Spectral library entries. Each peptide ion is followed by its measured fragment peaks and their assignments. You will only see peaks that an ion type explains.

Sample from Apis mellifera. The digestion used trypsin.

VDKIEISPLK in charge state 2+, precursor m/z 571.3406
<pre>
70.068 225 = immonium P,
72.082 283 = immonium V,
84.082 453 = immonium K-NH3,
86.096 155 = immonium L/I,
101.105 145 = immonium K,
102.054 96 = immonium E,
129.103 999 = y1-H2O,
147.113 135 = y1,
260.197 245 = y2,
325.188 82 = b3-H2O,
326.164 73 = b3-NH3,
343.203 55 = b3,
357.250 547 = y3,
400.256 47 = y7++,
428.292 63 = a4,
438.265 167 = b4-H2O,
443.246 52 = int IEIS,
444.283 285 = y4,
456.275 220 = b4,
464.302 171 = y8++,
498.292 43 = b9++,
539.356 85 = y5-H2O,
557.362 223 = y5,
585.323 49 = b5,
668.408 101 = y6-H2O,
686.406 514 = y6,
781.477 56 = y7-H2O,
785.445 71 = b7,
799.490 492 = y7,
927.605 162 = y8,
1042.622 41 = y9
</pre>
Confidence in the match: 99%

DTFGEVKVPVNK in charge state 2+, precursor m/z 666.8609
<pre>
72.082 86 = immonium V,
84.081 254 = immonium K-NH3,
120.080 999 = immonium F,
129.103 616 = y1-H2O,
130.085 126 = y1-NH3,
147.113 256 = y1,
177.104 44 = int FG-CO,
186.124 29 = int VN-CO,
187.069 38 = int GE,
189.087 294 = a2,
197.129 47 = int VP,
199.070 89 = b2-H2O,
205.099 52 = int FG,
214.114 30 = int VN,
217.081 212 = b2,
228.169 140 = int VK,
243.147 81 = y2-H2O,
244.135 127 = y2-NH3,
261.156 481 = y2,
311.169 110 = int PVN,
334.139 165 = int FGE,
346.146 277 = b3-H2O,
364.149 103 = b3,
403.153 50 = b4-H2O,
421.173 99 = b4,
433.205 91 = int FGEV,
440.251 139 = y4-NH3,
457.275 999 = y4,
478.243 76 = b9-H2O++,
485.285 110 = y9++,
532.205 99 = b5-H2O,
549.816 34 = y10-H2O++,
550.215 184 = b5,
556.349 189 = y5,
558.820 190 = y10++,
609.352 70 = y11++,
657.851 53 = prec-H2O++,
658.337 31 = prec-NH3++,
684.435 208 = y6,
777.386 46 = b7,
783.507 123 = y7,
848.442 38 = a8,
858.445 99 = b8-H2O,
859.411 47 = b8-NH3,
876.451 206 = b8,
877.441 51 = b8 isotope,
912.555 40 = y8,
913.548 43 = y8 isotope,
952.541 58 = y9-NH3,
969.576 162 = y9,
973.489 36 = b9,
1072.568 45 = b10,
1116.643 37 = y10
</pre>
Confidence in the match: 99%

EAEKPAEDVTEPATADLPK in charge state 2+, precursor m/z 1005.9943
<pre>
86.097 93 = immonium L/I,
102.055 92 = a1,
129.104 999 = y1-H2O,
141.105 50 = int PA-CO,
147.108 39 = y1,
169.094 106 = int PA,
173.088 60 = a2,
183.076 94 = b2-H2O,
201.088 143 = b2,
226.154 112 = y2-H2O,
227.144 25 = y2-NH3,
240.134 373 = int EK-H2O,
244.169 546 = y2,
245.169 73 = y2 isotope,
258.141 33 = int EK,
288.116 22 = int TAD,
297.194 23 = int KPA,
312.124 41 = b3-H2O,
330.133 143 = b3,
357.250 149 = y3,
413.164 113 = int PAED,
456.210 157 = int PATAD,
458.218 22 = b4,
543.314 37 = y5,
555.279 25 = b5,
609.295 32 = b6-NH3,
626.314 34 = b6,
644.361 45 = y6,
725.833 47 = b14-H2O++,
755.350 34 = b7,
777.370 33 = y15++,
812.443 322 = y8,
813.458 49 = y8 isotope,
832.948 23 = y16-NH3++,
841.413 115 = y16++,
870.395 40 = b8,
905.950 59 = y17++,
941.473 25 = y9,
996.991 178 = prec-H2O++,
1024.547 23 = y10-H2O,
1042.543 46 = y10,
1141.611 115 = y11,
1181.552 30 = b11-H2O,
1199.542 150 = b11,
1256.642 25 = y12,
1553.766 311 = y15,
1654.694 43 = b16,
1750.866 23 = b17-NH3,
1767.834 31 = b17
</pre>
Confidence in the match: 99%

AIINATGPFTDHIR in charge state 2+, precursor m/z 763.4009
<pre>
86.098 999 = immonium L/I,
88.038 132 = immonium D,
110.072 202 = immonium H,
175.119 169 = y1,
288.208 95 = y2,
425.263 324 = y3,
662.344 130 = y12-H2O++,
885.471 202 = b9,
942.477 528 = y8,
1043.525 331 = y9,
1114.562 111 = y10,
1115.581 74 = y10 isotope,
1210.601 65 = y11-H2O,
1228.610 241 = y11
</pre>
Confidence in the match: 90%